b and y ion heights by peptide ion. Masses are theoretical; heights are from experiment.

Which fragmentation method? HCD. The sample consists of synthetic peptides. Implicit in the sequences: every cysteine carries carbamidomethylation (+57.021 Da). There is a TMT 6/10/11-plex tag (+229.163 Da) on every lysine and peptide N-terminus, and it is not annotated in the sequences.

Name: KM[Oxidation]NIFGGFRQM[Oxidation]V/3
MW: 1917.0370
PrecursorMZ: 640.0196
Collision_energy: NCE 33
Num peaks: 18
118.0863 11 y1
265.1216 19 y2
294.2177 48 b1++
367.7354 22 b2++
393.1802 6 y3
424.7569 71 b3++
481.2989 100 b4++
554.8331 60 b5++
583.3438 56 b6++
587.4281 16 b1
611.8546 45 b7++
685.3887 24 b8++
753.3712 9 y6
763.4393 13 b9++
810.3927 40 y7
957.4611 50 y8
1070.5452 8 y9
1184.5881 7 y10

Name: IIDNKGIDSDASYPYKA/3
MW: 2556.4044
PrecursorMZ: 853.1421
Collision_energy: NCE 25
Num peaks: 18
343.2543 14 b1
456.3383 18 b2
571.3653 71 b3
606.8895 11 b7++
664.4030 89 b8++
707.4290 36 y4
707.9189 7 b9++
765.4324 71 b10++
800.9510 18 b11++
844.4670 45 b12++
870.4922 12 y5
925.9987 48 b13++
957.5243 9 y6
994.0305 100 y14++
1028.5614 32 y7
1051.5439 20 y15++
1108.0859 12 y16++
1230.6204 33 y9

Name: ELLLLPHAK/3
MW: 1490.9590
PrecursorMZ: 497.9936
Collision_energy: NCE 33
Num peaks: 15
292.6895 52 y3++
341.2159 100 y4++
359.2128 5 b1
376.2757 21 y1
397.7579 4 y5++
447.3128 75 y2
472.2969 12 b2
523.3340 6 b7++
558.8525 2 b8++
584.3718 32 y3
585.3809 55 b3
681.4245 40 y4
698.4650 81 b4
794.5086 1 y5
811.5491 42 b5

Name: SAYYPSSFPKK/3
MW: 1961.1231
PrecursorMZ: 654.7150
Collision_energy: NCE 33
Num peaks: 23
317.2022 19 b1
376.2757 21 y1
388.2393 24 b2
415.7968 77 y3++
489.3311 27 y4++
532.8470 15 y5++
551.3027 47 b3
576.3631 4 y6++
624.8895 100 y7++
706.4211 37 y8++
714.3660 65 b4
733.5336 4 y2
787.9528 18 y9++
793.9346 9 b10++
823.4713 11 y10++
830.5864 38 y3
898.4508 5 b6
977.6548 5 y4
985.4828 12 b7
1064.6869 3 y5
1132.5513 8 b8
1151.7189 4 y6
1248.7716 13 y7